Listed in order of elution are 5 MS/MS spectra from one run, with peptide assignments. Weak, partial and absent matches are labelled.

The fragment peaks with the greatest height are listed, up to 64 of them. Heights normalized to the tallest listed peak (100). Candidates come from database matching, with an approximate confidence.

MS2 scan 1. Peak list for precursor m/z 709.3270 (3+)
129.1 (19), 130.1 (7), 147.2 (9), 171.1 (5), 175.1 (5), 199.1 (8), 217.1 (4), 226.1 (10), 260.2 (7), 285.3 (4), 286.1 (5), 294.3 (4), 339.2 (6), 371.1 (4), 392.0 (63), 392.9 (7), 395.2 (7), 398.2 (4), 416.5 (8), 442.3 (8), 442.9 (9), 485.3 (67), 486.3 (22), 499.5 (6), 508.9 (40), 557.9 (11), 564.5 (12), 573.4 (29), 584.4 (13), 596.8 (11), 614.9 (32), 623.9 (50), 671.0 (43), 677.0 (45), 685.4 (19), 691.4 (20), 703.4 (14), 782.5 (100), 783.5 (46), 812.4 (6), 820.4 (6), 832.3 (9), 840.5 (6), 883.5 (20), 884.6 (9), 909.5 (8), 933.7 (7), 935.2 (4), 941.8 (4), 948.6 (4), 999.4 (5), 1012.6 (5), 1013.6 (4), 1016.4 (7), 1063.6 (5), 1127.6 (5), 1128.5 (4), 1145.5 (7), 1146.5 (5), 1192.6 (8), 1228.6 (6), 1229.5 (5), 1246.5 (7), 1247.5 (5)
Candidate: KRDSESES(+79.97)DETPTVPQLK
Certainty: fairly confident
Close rivals: KRDSES(+79.97)ESDETPTVPQLK (doubtful)
Localization is not certain.
Peaks accounted for, taking the likeliest candidate: 782.5 -> y7; 485.3 -> y4; 392.0 -> y7 2+; 623.9 -> b11-H3PO4 2+; 783.5 -> y7 13C; 677.0 -> p-H3PO4 3+; 508.9 -> b9-H3PO4 2+; 573.4 -> b10-H3PO4 2+; 486.3 -> y4 13C; 883.5 -> y8; 685.4 -> y6; 129.1 -> y1-H2O; 584.4 -> y5; 564.5 -> y10 2+; 557.9 -> b9 2+; 147.2 -> y1; 832.3 -> b7; 884.6 -> y8 13C; 416.5 -> b11-H3PO4 3+ or b7 2+; 442.3 -> y8 2+; 1246.5 -> b11-H3PO4; 260.2 -> y2; 1016.4 -> b9-H3PO4; 1145.5 -> b10-H3PO4; 820.4 -> y14 2+; 1012.6 -> y9; 1146.5 -> b10-H3PO4 13C; 1127.6 -> y10; 1247.5 -> b11-H3PO4 13C; 1128.5 -> y10 13C; 285.3 -> b2; 1013.6 -> y9 13C

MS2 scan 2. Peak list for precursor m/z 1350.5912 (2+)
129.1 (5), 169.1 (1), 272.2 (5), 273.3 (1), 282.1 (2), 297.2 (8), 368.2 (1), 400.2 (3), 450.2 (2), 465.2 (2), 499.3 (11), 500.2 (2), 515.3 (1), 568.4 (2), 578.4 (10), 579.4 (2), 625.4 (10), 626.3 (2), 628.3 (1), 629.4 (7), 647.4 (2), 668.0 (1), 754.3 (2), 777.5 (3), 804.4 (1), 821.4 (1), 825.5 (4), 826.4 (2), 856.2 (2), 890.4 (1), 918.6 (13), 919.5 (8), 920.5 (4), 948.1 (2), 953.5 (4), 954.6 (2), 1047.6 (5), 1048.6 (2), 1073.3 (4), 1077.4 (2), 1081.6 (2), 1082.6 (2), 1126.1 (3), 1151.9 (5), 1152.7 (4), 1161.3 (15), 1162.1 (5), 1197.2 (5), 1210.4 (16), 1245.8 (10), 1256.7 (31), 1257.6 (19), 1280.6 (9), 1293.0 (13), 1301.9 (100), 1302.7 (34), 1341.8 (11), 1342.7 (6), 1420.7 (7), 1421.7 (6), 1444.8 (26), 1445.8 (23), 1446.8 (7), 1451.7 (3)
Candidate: LPAPAKPEQDSDSDS(+79.97)EGAAEGPAGAPR
Certainty: tentative
Close rivals: LPAPAKPEQDSDS(+79.97)DSEGAAEGPAGAPR (doubtful); LPAPAKPEQDS(+79.97)DSDSEGAAEGPAGAPR (doubtful)
Localization is not certain.
Peaks accounted for, taking the likeliest candidate: 1301.9 -> p-H3PO4 2+; 1210.4 -> y24 2+; 1161.3 -> y24-H3PO4 2+ or y23 2+; 1341.8 -> p-H2O 2+; 578.4 -> b6; 625.4 -> y7; 1245.8 -> y25 2+; 272.2 -> y2; 1047.6 -> b10; 953.5 -> y11; 825.5 -> y9; 400.2 -> y4; 1126.1 -> y22 2+; 568.4 -> y6; 579.4 -> b6 13C; 754.3 -> y8; 647.4 -> a7; 1082.6 -> y12; 1048.6 -> b10 13C; 826.4 -> y9 13C; 626.3 -> y7 13C; 954.6 -> y11 13C

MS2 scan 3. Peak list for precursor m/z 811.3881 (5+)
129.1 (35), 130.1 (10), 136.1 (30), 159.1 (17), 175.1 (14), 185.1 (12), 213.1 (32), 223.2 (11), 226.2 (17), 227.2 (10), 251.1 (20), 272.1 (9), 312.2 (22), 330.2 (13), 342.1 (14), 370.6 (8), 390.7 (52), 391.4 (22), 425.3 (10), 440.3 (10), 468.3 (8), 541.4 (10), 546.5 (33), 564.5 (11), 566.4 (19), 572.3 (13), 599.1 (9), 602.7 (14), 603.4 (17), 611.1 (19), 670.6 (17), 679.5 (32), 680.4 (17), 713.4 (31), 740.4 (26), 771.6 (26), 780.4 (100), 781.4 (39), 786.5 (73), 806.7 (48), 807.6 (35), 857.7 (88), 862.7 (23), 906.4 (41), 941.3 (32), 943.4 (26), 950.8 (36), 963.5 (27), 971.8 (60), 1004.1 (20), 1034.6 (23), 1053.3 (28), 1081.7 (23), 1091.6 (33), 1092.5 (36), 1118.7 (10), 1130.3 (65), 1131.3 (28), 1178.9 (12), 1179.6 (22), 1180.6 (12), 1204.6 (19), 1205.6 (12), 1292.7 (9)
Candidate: none found

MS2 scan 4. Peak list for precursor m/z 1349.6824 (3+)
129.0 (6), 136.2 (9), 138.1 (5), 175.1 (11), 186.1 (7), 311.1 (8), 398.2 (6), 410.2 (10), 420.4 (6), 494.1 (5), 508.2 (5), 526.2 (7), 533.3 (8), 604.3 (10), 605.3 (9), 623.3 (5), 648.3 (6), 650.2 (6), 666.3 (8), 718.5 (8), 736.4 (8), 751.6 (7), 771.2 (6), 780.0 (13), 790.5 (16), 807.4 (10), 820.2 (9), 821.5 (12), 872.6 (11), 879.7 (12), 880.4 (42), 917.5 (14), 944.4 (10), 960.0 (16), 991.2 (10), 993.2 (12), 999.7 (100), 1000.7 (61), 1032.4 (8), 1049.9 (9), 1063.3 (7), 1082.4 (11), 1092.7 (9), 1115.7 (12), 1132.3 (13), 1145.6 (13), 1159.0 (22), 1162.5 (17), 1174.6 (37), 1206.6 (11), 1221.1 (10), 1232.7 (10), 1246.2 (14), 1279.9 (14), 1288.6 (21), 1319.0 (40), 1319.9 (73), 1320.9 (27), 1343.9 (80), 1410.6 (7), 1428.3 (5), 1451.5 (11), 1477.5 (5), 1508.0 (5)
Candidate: FYTNPIAKPIPQTPESVGNKNN(+0.98)SSSNVEDTIVALNMR
Certainty: doubtful
Close rivals: FYTNPIAKPIPQTPESVGN(+0.98)KNNSSSNVEDTIVALNMR (doubtful); FYTNPIAKPIPQTPESVGNKN(+0.98)NSSSNVEDTIVALNMR (doubtful); FYTNPIAKPIPQTPESVGNKNNSSSNVEDTIVALNMR via the M+1 peak (doubtful)
Peaks accounted for, taking the likeliest candidate: 1343.9 -> p-H2O 3+; 1174.6 -> y33 3+; 1288.6 -> y24 2+; 790.5 -> b7-NH3; 917.5 -> y8; 1145.6 -> b10; 1132.3 -> y21 2+; 1115.7 -> b31 3+; 1082.4 -> y20 2+; 1206.6 -> b22 2+; 175.1 -> y1; 807.4 -> b7; 604.3 -> y5; 136.2 -> immonium Y; 311.1 -> b2; 736.4 -> b6 or b13 2+; 533.3 -> y4; 526.2 -> b4; 420.4 -> y3; 623.3 -> b5; 508.2 -> b4-H2O

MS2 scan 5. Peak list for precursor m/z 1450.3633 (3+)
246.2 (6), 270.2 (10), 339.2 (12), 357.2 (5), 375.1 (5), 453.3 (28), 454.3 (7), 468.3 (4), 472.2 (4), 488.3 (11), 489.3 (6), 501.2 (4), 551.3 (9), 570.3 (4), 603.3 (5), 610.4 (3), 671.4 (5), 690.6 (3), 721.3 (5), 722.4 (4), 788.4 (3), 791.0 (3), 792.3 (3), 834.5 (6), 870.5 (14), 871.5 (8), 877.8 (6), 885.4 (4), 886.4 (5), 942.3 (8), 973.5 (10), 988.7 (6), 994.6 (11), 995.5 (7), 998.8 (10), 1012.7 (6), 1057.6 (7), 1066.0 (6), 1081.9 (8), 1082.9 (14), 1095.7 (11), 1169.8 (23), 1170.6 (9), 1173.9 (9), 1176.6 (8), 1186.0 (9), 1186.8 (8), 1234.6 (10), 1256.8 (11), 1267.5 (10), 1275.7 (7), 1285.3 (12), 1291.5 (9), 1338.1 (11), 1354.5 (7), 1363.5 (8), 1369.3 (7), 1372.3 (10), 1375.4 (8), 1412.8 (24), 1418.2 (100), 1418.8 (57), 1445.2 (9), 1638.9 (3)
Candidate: RLS(+79.97)NPPVENSSYKNDDDEDVIILEENSTPKPAVDLEVK
Certainty: doubtful
Close rivals: RLSNPPVENSSYKNDDDEDVIILEENST(+79.97)PKPAVDLEVK (doubtful); RLSNPPVENS(+79.97)SYKNDDDEDVIILEENSTPKPAVDLEVK (doubtful); RLSNPPVENSS(+79.97)YKNDDDEDVIILEENSTPKPAVDLEVK (doubtful)
Localization is not certain.
Peaks accounted for, taking the likeliest candidate: 1418.2 -> p-H3PO4 3+; 453.3 -> b4-H3PO4; 1169.8 -> y21 2+; 870.5 -> y8; 339.2 -> b3-H3PO4; 488.3 -> y4; 1095.7 -> y10; 973.5 -> b8; 1234.6 -> b21 2+; 270.2 -> b2; 1291.5 -> b22 2+; 551.3 -> b4; 1186.0 -> b21-H3PO4 2+; 871.5 -> y8 13C; 1363.5 -> b24-H3PO4 2+; 1275.7 -> y23-H2O 2+; 454.3 -> b4-H3PO4 13C; 246.2 -> y2; 357.2 -> y3-H2O; 603.3 -> y5

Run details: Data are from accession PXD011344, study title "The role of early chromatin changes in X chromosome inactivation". Species of origin: Mus musculus. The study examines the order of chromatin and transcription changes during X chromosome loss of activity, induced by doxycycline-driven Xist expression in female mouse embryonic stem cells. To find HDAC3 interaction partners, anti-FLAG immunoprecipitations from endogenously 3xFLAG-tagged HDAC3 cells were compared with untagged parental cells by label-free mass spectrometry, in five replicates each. Sample conditions: strain: TX1072 female embryonic stem cell line or derived clone; material: embryonic stem cell nuclear extract; extract: anti-FLAG immunoprecipitation, on-bead digest. Digestion was done with trypsin. Setup: Orbitrap Fusion, HCD. Fragment masses are of low resolution, good to about 0.5 m/z.